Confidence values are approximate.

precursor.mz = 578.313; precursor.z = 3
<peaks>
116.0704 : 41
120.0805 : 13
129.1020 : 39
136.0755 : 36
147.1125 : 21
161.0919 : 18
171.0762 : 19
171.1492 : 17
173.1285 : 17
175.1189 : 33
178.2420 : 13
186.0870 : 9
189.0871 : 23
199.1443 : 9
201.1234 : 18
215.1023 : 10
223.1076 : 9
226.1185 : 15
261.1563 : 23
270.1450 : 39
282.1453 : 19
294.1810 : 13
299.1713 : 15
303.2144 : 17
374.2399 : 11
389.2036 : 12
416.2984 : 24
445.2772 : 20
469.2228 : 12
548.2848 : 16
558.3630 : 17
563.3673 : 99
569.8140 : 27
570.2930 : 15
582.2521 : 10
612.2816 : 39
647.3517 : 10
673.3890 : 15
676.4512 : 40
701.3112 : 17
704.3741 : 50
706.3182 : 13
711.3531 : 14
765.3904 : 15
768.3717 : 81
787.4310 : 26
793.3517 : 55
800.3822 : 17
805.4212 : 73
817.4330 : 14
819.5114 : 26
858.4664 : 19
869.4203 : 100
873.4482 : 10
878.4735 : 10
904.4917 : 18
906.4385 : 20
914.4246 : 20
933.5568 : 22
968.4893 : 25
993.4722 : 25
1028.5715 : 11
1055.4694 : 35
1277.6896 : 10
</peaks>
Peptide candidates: {"VDNKDEVNE[Methyl]LFIKR": 0.90}
Explained intensity: 22%
Backbone bonds with an ion: 10 of 13
Order taken from the database: N3-E6
Peak assignments: 563.3673 y4, 676.4512 y5, 175.1189 y1, 819.5114 y6, 416.2984 y3, 933.5568 y7, 914.4246 b8, 303.2144 y2, 800.3822 b7, 701.3112 b6, 817.4330 y13(2+), 120.0805 immonium F, 215.1023 b2

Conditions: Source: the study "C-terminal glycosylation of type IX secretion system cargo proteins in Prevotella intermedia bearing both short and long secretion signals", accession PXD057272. The analysed material came from Prevotella intermedia ATCC 25611 = DSM 20706. Sample conditions: strain: ATCC 25611; medium: brain-heart infusion and tryptic soy broth with hemin, vitamin K and cysteine; time: 24 h growth. Digested with trypsin. Source instrument: Orbitrap Fusion Lumos.